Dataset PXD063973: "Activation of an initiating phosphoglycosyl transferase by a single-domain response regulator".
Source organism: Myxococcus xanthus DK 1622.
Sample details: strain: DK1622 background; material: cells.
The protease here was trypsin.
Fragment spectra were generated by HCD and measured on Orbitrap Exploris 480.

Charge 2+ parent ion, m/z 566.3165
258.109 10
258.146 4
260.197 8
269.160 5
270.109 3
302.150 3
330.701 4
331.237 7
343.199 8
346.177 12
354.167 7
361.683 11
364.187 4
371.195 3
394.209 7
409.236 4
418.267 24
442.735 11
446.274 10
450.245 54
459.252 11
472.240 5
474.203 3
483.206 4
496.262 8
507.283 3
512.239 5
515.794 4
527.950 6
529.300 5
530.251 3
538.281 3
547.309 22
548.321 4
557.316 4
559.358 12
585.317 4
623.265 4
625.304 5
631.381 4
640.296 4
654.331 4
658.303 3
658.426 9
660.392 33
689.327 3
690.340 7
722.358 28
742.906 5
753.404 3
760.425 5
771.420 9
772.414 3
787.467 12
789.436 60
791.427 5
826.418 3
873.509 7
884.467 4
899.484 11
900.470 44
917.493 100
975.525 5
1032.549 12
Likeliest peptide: TLQELESALK
Estimated confidence: 99%
Theoretical neutral mass: 1130.6183 Da; Cleavages seen: 8 of 9; Protein match: 3-hydroxybutyryl-CoA dehydratase (crt, Q1D5U2); Residues: 32-41; Organism: Myxococcus xanthus; Residues whose order the peaks leave open: L9-K10
Annotated peaks:
internal-QE 258.11
y2 260.20
y6(2+) 330.70
y3 331.24
b3 343.20
internal-LQE 371.20
y4 418.27
y8-H2O(2+) 450.25
y8(2+) 459.25
b4 472.24
y9-NH3(2+) 507.28
y9(2+) 515.79
y5-H2O 529.30
y5 547.31
precursor-H2O(2+) 557.32
y6 660.39
y7-H2O 771.42
y7-NH3 772.41
y7 789.44
y8-H2O 899.48
y8-NH3 900.47
y8 917.49
Likely also present: QALLMDPGFPESPHR (3+, m/z 565.62): y4 496.26, y5 625.30, y6 722.36, b8 826.42